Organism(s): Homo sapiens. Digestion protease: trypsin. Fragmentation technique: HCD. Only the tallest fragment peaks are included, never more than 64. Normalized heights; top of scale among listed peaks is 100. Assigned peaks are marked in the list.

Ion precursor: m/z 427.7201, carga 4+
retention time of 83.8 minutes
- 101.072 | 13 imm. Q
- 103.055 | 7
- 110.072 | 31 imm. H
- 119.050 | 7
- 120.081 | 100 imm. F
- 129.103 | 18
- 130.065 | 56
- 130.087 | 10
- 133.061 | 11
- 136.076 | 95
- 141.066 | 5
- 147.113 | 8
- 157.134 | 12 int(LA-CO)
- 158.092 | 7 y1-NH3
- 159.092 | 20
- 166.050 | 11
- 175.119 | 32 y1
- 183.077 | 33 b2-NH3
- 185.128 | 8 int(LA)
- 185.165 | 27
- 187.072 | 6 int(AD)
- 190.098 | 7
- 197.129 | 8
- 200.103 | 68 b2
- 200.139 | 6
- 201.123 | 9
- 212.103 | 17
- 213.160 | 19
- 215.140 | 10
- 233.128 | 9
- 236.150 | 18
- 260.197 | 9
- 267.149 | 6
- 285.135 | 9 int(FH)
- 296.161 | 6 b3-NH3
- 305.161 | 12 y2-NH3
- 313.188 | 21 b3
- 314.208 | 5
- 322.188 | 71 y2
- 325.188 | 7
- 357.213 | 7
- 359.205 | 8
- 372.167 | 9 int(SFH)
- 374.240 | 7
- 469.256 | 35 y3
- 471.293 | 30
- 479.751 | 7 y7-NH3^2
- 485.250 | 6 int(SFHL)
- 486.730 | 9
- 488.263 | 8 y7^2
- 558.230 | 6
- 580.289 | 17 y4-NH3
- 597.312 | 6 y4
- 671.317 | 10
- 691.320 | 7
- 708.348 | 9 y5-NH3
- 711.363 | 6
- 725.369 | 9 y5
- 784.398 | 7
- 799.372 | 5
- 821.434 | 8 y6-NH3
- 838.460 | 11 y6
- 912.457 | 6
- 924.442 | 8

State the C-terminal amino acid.
R, arginine.

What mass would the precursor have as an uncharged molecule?
With 1.00728 as the proton mass, (m/z − 1.00728) × 4 = 1706.851 Da.

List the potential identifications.
AQLADSFHLQQFFR
Estimated probability: 0.99
Runners-up: none close

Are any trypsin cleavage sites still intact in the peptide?
None present.

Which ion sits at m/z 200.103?
m/z 200.103 is b2: the first 2 residues (AQ), charge 1+.

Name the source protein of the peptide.
Spectrin alpha chain, non-erythrocytic 1 (SPTAN1, Q13813), residues 567 to 580.

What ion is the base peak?
m/z 120.081 represents imm. F, namely the immonium ion of phenylalanine.